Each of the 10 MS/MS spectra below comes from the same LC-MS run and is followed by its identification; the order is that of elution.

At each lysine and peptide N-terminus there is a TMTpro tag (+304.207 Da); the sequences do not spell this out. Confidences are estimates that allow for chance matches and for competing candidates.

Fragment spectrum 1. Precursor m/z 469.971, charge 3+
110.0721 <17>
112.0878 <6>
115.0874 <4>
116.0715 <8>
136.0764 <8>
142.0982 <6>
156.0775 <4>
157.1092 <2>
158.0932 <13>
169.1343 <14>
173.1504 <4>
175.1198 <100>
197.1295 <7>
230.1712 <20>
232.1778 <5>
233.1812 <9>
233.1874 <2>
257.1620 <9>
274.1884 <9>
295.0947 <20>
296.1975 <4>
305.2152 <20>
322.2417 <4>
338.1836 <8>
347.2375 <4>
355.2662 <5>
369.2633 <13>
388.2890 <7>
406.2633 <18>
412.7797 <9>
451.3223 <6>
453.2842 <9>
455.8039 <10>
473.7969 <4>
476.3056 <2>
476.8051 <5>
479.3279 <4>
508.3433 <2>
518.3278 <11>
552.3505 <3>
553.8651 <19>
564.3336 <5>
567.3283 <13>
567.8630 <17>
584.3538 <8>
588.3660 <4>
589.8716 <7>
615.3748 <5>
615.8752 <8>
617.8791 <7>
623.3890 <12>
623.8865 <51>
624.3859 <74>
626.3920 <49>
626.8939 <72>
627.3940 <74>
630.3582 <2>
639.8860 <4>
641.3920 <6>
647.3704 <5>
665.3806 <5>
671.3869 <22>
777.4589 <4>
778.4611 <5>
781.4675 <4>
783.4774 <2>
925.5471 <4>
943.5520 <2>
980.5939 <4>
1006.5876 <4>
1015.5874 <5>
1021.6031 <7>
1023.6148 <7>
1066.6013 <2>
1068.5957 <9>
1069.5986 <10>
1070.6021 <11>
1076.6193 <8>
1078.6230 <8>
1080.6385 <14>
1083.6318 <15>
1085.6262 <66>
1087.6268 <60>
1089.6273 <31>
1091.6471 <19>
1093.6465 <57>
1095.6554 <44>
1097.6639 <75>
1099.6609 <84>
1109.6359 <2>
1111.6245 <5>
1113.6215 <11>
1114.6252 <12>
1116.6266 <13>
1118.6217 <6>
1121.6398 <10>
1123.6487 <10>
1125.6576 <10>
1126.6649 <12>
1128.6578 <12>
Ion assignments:
m/z 112.0878: immonium R-NH3
m/z 157.1092: y1-H2O
m/z 158.0932: y1-NH3
m/z 175.1198: y1
m/z 257.1620: y2-NH3
m/z 274.1884: y2
m/z 305.2152: cleaved tag
m/z 369.2633: b1^2
m/z 412.7797: b2^2
m/z 453.2842: y4-NH3
m/z 518.3278: b4^2
m/z 567.3283: y5-NH3
m/z 567.8630: b5^2
m/z 584.3538: y5
m/z 671.3869: y6
Proposed peptide: KSNPVVR
Conf.: 90%
Modified residues: only the fixed ones | Calculated monoisotopic mass: 1406.8855 Da | Share of listed intensity explained: 17% | From protein: NADH-cytochrome b5 reductase 3 (Cyb5r3, Q9DCN2) | Protein's organism: Mus musculus

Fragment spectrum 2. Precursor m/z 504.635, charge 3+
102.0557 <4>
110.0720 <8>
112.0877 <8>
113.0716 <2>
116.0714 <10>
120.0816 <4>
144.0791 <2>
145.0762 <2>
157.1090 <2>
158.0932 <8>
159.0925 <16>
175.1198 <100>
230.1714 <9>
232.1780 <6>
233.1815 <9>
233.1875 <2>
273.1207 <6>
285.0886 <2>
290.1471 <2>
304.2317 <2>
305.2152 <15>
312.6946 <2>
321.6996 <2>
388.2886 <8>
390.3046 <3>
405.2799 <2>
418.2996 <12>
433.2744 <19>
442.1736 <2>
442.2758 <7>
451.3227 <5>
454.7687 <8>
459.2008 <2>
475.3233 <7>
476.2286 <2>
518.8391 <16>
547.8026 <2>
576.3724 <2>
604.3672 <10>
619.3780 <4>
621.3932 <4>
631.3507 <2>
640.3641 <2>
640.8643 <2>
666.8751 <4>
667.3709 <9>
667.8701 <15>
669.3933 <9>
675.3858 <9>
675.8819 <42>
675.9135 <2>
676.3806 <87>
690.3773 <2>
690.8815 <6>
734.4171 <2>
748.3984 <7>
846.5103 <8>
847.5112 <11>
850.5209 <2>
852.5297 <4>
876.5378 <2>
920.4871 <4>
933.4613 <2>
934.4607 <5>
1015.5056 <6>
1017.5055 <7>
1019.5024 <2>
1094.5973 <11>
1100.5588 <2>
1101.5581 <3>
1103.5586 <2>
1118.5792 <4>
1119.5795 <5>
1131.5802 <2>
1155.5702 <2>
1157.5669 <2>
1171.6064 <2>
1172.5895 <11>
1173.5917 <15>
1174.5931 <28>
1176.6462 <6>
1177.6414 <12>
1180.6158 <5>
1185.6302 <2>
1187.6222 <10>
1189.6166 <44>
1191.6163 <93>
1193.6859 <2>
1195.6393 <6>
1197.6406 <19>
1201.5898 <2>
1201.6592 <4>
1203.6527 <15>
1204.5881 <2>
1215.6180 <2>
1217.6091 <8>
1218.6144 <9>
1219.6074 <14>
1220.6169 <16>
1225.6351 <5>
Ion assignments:
m/z 102.0557: immonium E
m/z 112.0877: immonium R-NH3
m/z 157.1090: y1-H2O
m/z 158.0932: y1-NH3
m/z 159.0925: immonium W
m/z 175.1198: y1
m/z 273.1207: y2-NH3
m/z 290.1471: y2
m/z 305.2152: cleaved tag
m/z 390.3046: a1
m/z 418.2996: b1
m/z 454.7687: y4^2
m/z 459.2008: y3-NH3
m/z 475.3233: b2
m/z 476.2286: y3
m/z 518.8391: b4^2
m/z 547.8026: y6^2
m/z 576.3724: a3
m/z 604.3672: b3
m/z 619.3780: int GEK
m/z 669.3933: b6^2
m/z 734.4171: int KWD
m/z 1094.5973: y6
Proposed peptide: IGEKWDR
Conf.: 98%
Modified residues: only the fixed ones | Calculated monoisotopic mass: 1510.8753 Da | Share of listed intensity explained: 26% | From protein: Fibronectin (Fn1, P11276) | Protein's organism: Mus musculus

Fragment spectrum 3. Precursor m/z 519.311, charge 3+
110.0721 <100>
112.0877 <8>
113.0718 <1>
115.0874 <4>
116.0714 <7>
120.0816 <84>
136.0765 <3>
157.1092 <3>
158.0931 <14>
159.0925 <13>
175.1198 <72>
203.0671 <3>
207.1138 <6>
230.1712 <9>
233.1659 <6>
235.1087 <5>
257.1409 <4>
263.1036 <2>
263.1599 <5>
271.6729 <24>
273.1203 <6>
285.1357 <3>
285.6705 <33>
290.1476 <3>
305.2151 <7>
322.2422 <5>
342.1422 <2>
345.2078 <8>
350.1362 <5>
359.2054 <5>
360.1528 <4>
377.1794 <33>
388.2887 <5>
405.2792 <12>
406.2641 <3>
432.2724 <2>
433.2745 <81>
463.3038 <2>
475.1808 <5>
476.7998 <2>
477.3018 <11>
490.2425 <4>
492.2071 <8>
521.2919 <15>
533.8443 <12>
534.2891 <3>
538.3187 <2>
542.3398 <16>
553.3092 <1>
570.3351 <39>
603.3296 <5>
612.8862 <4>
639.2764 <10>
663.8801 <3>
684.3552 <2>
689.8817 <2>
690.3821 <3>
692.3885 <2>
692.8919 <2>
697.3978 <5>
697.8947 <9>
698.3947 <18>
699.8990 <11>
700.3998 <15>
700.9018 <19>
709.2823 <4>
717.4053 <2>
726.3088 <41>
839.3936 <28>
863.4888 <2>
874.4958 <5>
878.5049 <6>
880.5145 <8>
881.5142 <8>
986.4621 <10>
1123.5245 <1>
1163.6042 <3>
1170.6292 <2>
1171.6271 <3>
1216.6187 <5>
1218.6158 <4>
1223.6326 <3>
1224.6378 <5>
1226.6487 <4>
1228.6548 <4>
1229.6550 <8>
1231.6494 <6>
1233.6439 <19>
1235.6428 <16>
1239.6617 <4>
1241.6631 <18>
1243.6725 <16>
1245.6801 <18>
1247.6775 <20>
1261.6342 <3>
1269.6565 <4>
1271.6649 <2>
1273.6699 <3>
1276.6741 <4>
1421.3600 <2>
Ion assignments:
m/z 112.0877: immonium R-NH3
m/z 157.1092: y1-H2O
m/z 158.0931: y1-NH3
m/z 159.0925: immonium W
m/z 175.1198: y1
m/z 305.2151: cleaved tag
m/z 406.2641: b1
m/z 477.3018: b3^2
m/z 490.2425: y3
m/z 521.2919: b2
m/z 533.8443: b4^2
m/z 603.3296: y4
Proposed peptide: TDKLWER
Conf.: 90%
Modified residues: only the fixed ones | Calculated monoisotopic mass: 1554.9015 Da | Share of listed intensity explained: 15% | From protein: ATP-dependent RNA helicase DDX1 (Ddx1, Q91VR5) | Protein's organism: Mus musculus
Another precursor seems to contribute: QHFISFDSDR (3+), giving y2 290.1476, y3 377.1794, y4 492.2071, b2 570.3351, y5 639.2764, b3 717.4053, y6 726.3088, y7 839.3936, y8 986.4621, y9 1123.5245

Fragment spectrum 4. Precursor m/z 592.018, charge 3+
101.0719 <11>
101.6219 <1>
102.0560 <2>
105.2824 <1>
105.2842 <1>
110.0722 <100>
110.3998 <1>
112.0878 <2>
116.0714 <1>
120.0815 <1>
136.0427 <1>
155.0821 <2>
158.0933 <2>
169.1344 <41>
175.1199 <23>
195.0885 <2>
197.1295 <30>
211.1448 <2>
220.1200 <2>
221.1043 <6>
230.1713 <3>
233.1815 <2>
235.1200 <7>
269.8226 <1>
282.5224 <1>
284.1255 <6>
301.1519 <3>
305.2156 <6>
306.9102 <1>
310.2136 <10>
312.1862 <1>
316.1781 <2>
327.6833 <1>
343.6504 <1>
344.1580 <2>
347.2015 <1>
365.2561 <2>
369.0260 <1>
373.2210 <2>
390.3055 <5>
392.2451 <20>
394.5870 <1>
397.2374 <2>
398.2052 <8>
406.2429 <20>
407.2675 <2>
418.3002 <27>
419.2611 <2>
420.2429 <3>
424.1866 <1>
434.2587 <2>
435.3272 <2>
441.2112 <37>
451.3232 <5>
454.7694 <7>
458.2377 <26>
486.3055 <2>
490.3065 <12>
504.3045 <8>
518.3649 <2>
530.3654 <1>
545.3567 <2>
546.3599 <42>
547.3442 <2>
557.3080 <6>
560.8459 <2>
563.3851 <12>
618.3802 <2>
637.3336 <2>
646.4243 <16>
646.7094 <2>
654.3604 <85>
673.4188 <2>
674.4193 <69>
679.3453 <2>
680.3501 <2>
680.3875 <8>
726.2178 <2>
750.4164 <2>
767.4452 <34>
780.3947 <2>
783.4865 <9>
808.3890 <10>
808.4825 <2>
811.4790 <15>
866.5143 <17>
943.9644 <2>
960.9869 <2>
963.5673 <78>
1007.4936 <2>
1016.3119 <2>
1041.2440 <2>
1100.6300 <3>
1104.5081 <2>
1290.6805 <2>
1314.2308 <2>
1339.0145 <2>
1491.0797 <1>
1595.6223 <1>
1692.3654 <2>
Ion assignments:
m/z 101.0719: immonium Q
m/z 102.0560: immonium E
m/z 110.0722: immonium H
m/z 112.0878: immonium R-NH3
m/z 155.0821: int PG
m/z 158.0933: y1-NH3
m/z 169.1344: int PV-CO
m/z 175.1199: y1
m/z 197.1295: int PV
m/z 211.1448: int LP
m/z 235.1200: int HP
m/z 284.1255: int PGE
m/z 305.2156: cleaved tag
m/z 310.2136: int PVL
m/z 327.6833: y6^2
m/z 344.1580: y3-NH3
m/z 390.3055: a1
m/z 397.2374: b4-H2O^2
m/z 406.2429: b4^2
m/z 407.2675: int PVLP
m/z 418.3002: b1
m/z 441.2112: y4-NH3
m/z 454.7694: b5^2
m/z 458.2377: y4
m/z 504.3045: b6^2
m/z 518.3649: a2
m/z 546.3599: b2
m/z 557.3080: y5
m/z 560.8459: b7^2
m/z 637.3336: y6-NH3
m/z 646.4243: a3
m/z 654.3604: y6
m/z 674.4193: b3
m/z 750.4164: y7-NH3
m/z 767.4452: y7
m/z 783.4865: a4
m/z 811.4790: b4
m/z 866.5143: y8
m/z 963.5673: y9
m/z 1100.6300: y10
Proposed peptide: LQQHPVLPVPGER
Conf.: 99%
Modified residues: only the fixed ones | Calculated monoisotopic mass: 1773.0222 Da | Share of listed intensity explained: 82% | From protein: Methionine--tRNA ligase, cytoplasmic (Mars1, Q68FL6) | Protein's organism: Mus musculus

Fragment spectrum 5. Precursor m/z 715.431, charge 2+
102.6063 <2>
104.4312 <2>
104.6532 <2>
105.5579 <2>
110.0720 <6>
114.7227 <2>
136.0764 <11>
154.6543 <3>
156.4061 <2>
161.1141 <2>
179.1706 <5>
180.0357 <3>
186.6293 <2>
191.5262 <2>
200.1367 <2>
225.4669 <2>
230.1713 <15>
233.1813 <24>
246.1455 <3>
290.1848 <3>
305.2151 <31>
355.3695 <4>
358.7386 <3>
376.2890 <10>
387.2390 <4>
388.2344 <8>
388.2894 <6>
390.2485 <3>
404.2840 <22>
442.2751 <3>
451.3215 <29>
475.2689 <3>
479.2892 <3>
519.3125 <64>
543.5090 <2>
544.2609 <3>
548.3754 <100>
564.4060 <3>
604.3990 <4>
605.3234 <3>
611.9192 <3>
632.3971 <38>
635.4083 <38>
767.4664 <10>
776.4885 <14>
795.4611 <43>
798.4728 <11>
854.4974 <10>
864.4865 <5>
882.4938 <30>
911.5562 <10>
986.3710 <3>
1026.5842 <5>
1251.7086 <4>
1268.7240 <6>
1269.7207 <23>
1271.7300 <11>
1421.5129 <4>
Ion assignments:
m/z 136.0764: immonium Y
m/z 305.2151: cleaved tag
m/z 376.2890: a1
m/z 404.2840: b1
m/z 451.3215: y1
m/z 519.3125: b2
m/z 548.3754: y2
m/z 604.3990: a3
m/z 632.3971: b3
m/z 635.4083: y3
m/z 767.4664: a4
m/z 795.4611: b4
m/z 798.4728: y4
m/z 854.4974: a5
m/z 864.4865: b5-H2O
m/z 882.4938: b5
m/z 911.5562: y5
m/z 1026.5842: y6
Proposed peptide: VDLYSPK
Conf.: 90%
Modified residues: only the fixed ones | Calculated monoisotopic mass: 1428.8474 Da | Share of listed intensity explained: 70%

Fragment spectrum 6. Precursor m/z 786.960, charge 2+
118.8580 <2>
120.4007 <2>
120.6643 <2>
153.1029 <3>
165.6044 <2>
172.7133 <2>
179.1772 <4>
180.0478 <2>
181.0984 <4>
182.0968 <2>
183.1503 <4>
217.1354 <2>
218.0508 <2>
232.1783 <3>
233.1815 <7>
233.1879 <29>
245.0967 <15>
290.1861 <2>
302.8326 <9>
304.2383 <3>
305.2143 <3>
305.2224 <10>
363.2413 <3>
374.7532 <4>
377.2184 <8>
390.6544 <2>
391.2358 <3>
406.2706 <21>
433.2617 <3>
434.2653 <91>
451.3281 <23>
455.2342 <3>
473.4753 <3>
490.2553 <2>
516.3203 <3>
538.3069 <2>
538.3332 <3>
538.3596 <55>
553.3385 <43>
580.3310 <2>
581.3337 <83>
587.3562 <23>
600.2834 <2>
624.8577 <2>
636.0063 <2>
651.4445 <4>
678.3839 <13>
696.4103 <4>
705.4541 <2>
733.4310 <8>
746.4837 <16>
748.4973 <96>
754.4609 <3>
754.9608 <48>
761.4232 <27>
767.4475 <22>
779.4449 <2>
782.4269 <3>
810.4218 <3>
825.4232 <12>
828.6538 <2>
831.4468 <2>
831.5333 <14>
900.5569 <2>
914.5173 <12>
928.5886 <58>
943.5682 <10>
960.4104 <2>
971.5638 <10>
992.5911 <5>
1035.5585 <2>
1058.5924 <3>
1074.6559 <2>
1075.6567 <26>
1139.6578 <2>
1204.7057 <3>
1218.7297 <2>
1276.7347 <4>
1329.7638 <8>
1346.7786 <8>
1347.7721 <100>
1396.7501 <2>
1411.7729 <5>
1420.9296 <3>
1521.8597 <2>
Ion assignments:
m/z 245.0967: int PM(+15.99)
m/z 374.7532: y4^2
m/z 406.2706: a1
m/z 434.2653: b1
m/z 451.3281: y1
m/z 538.3596: y2
m/z 553.3385: a2
m/z 581.3337: b2
m/z 651.4445: y3
m/z 678.3839: b3
m/z 748.4973: y4
m/z 754.9608: precursor-CH4SO^2
m/z 761.4232: b4-CH4SO
m/z 825.4232: b4
m/z 831.5333: y5-CH4SO
m/z 928.5886: y6-CH4SO
m/z 971.5638: b6-CH4SO
m/z 992.5911: y6
m/z 1035.5585: b6
m/z 1058.5924: b7-CH4SO
m/z 1075.6567: y7-CH4SO
m/z 1139.6578: y7
Proposed peptide: EFPM(+15.99)PISK
Conf.: 99%
Modified residues: oxidation on M4 | Calculated monoisotopic mass: 1571.8878 Da | Share of listed intensity explained: 62% | From protein: Amine oxidase (Aoc1l3, Q6WIZ7) | Protein's organism: Mus musculus

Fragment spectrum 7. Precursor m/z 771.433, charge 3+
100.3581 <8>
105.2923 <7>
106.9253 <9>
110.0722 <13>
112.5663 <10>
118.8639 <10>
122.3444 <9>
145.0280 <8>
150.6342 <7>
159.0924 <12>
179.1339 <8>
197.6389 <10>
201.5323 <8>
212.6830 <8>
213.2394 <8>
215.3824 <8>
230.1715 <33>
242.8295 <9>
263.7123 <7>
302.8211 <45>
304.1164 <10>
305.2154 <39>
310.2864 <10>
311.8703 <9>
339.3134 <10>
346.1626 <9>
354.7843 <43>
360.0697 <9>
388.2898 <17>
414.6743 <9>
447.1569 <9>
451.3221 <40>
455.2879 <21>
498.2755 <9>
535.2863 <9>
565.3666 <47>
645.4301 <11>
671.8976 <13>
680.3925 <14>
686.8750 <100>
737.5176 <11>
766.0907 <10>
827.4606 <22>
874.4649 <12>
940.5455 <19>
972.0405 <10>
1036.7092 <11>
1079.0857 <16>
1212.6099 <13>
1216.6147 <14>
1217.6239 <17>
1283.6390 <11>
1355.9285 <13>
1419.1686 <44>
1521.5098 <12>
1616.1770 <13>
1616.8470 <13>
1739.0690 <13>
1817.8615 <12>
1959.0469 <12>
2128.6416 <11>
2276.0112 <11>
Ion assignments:
m/z 305.2154: cleaved tag
m/z 451.3221: y1
m/z 455.2879: b3^2
m/z 565.3666: y2
m/z 680.3925: y3
m/z 686.8750: b7^2
m/z 737.5176: b1
m/z 827.4606: y4
m/z 874.4649: b10^2
m/z 940.5455: y5
Proposed peptide: KGDFSNDIFDNK
Conf.: 99%
Modified residues: only the fixed ones | Calculated monoisotopic mass: 2311.2630 Da | Share of listed intensity explained: 33% | From protein: Interferon-induced, double-stranded RNA-activated protein kinase (Eif2ak2, Q03963) | Protein's organism: Mus musculus

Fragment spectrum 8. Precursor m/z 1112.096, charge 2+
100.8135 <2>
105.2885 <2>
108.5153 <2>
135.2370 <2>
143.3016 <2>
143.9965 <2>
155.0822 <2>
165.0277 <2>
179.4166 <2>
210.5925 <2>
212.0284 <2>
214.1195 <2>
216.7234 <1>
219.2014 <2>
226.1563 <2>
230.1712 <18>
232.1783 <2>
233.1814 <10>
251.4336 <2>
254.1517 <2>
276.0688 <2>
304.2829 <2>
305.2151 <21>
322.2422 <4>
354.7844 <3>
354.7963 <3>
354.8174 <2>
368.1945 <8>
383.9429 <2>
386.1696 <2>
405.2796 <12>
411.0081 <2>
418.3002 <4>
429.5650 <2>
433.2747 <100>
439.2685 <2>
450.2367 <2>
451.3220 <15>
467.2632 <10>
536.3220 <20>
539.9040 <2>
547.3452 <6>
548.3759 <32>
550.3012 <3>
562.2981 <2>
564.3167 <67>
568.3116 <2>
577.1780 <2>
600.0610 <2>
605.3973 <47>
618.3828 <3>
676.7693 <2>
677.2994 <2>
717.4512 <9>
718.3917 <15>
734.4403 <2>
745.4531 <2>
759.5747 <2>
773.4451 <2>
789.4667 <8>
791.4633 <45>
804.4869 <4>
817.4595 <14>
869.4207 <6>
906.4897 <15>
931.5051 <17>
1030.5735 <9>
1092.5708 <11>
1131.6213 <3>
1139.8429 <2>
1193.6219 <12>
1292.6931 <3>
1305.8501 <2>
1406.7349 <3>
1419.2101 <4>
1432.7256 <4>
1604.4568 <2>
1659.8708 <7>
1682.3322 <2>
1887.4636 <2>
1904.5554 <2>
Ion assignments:
m/z 155.0822: int PG
m/z 214.1195: int VN
m/z 254.1517: int PGV
m/z 305.2151: cleaved tag
m/z 368.1945: int PGVN
m/z 405.2796: a1
m/z 433.2747: b1
m/z 451.3220: y1
m/z 467.2632: int PGVNV
m/z 536.3220: a2
m/z 548.3759: y2
m/z 564.3167: b2
m/z 568.3116: int PGVNVT
m/z 605.3973: y3
m/z 718.3917: b4
m/z 734.4403: y4
m/z 773.4451: y5-H2O
m/z 789.4667: a5
m/z 791.4633: y5
m/z 817.4595: b5
m/z 906.4897: y6
m/z 931.5051: b6
m/z 1030.5735: b7
m/z 1092.5708: y7
m/z 1131.6213: b8
m/z 1193.6219: y8
m/z 1292.6931: y9
m/z 1406.7349: y10
m/z 1432.7256: b10
m/z 1659.8708: y13
Proposed peptide: QMPGVNVTWDGEGPK
Conf.: 99%
Modified residues: only the fixed ones | Calculated monoisotopic mass: 2222.1651 Da | Share of listed intensity explained: 78% | From protein: Pyruvate dehydrogenase protein X component, mitochondrial (Pdhx, Q8BKZ9) | Protein's organism: Mus musculus

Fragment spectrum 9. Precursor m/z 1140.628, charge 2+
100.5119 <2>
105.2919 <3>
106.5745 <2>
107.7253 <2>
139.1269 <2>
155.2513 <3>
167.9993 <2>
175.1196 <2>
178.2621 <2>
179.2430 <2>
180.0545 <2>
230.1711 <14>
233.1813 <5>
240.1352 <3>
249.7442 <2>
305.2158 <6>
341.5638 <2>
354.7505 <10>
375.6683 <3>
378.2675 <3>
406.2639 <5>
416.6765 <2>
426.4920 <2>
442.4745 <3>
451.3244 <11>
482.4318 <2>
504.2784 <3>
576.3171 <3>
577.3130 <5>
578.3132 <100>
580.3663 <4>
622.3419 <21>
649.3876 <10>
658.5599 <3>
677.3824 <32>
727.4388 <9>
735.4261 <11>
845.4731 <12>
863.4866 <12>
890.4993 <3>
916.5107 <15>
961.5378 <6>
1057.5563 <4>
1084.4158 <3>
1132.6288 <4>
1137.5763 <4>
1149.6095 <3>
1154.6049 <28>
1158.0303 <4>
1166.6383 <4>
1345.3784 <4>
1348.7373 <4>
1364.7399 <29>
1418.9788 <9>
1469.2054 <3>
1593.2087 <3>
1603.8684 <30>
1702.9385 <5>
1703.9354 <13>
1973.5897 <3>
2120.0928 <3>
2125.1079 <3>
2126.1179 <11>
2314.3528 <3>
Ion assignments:
m/z 175.1196: y1
m/z 240.1352: int PAA
m/z 305.2158: cleaved tag
m/z 378.2675: a1
m/z 406.2639: b1
m/z 576.3171: int PGPPNI
m/z 578.3132: b3
m/z 649.3876: a4
m/z 677.3824: b4
m/z 845.4731: b6
m/z 916.5107: b7
m/z 1057.5563: y10
m/z 1137.5763: y11-NH3
m/z 1154.6049: y11
m/z 1364.7399: y13
m/z 1603.8684: y16
m/z 1702.9385: y17
Proposed peptide: TGDVPAAPLPGPPNITMATR
Conf.: 90%
Modified residues: only the fixed ones | Calculated monoisotopic mass: 2279.2268 Da | Share of listed intensity explained: 55% | From protein: Serine/threonine-protein phosphatase 4 regulatory subunit 1 (Ppp4r1, Q8K2V1) | Protein's organism: Mus musculus

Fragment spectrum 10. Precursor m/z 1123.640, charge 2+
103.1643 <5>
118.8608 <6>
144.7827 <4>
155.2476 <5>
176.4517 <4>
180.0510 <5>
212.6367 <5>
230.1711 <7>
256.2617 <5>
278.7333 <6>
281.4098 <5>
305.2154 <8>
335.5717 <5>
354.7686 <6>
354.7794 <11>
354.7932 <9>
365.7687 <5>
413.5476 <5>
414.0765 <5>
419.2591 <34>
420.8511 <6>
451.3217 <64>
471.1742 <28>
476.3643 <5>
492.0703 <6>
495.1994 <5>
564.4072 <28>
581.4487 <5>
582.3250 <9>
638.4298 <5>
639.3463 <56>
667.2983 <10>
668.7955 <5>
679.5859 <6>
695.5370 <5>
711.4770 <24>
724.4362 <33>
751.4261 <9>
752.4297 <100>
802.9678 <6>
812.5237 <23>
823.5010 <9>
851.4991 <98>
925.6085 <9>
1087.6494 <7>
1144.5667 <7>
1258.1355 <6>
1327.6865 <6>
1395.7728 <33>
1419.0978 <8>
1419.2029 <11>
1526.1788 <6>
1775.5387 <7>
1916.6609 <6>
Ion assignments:
m/z 305.2154: cleaved tag
m/z 419.2591: b1
m/z 451.3217: y1
m/z 471.1742: int PEED
m/z 564.4072: y2
m/z 582.3250: b2
m/z 639.3463: b3
m/z 711.4770: y3
m/z 724.4362: a4
m/z 752.4297: b4
m/z 812.5237: y4
m/z 823.5010: a5
m/z 851.4991: b5
m/z 925.6085: y5
m/z 1395.7728: y9
Proposed peptide: NYGLVPEEDITFIK
Conf.: 99%
Modified residues: only the fixed ones | Calculated monoisotopic mass: 2245.2491 Da | Share of listed intensity explained: 70% | From protein: Deoxynucleoside triphosphate triphosphohydrolase SAMHD1 (Samhd1, Q60710) | Protein's organism: Mus musculus

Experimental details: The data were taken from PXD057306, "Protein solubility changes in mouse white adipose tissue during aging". The sample was sourced from Mus musculus. Cleaved with trypsin. Acquisition details: instrument Q Exactive HF, fragmentation HCD.